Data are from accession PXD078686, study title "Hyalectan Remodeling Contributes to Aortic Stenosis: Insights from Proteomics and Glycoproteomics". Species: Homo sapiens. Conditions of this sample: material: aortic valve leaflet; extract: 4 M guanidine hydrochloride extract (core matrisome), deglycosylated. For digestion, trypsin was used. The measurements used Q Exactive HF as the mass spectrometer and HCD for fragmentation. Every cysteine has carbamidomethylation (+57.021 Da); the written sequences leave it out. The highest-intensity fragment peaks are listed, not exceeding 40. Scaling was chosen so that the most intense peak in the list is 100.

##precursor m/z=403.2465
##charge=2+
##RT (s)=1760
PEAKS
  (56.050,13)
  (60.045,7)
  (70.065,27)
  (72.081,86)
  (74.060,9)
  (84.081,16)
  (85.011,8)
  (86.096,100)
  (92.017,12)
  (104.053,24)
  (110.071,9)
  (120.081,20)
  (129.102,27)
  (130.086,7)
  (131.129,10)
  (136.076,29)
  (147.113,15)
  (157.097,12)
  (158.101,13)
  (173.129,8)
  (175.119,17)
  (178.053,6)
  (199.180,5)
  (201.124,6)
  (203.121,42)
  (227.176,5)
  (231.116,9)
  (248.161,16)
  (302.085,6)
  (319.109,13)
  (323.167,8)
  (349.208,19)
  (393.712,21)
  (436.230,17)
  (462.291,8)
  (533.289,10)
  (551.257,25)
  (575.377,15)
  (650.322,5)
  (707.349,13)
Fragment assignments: y1 = 147.11; y2 = 248.16; y3 = 349.21; y4 = 462.29; y5 = 575.38; b2 = 231.12; y1-H2O = 129.10; y1-NH3 = 130.09; a2 = 203.12; internal-II-CO = 199.18; internal-II = 227.18; imm V = 72.08; imm T = 74.06; imm K-NH3 = 84.08; imm L/I = 86.10; imm M = 104.05
ID: MVIITTK
Match confidence: about even
Competing matches: MVLITTK [about even]
Mass alone cannot separate the I and L versions.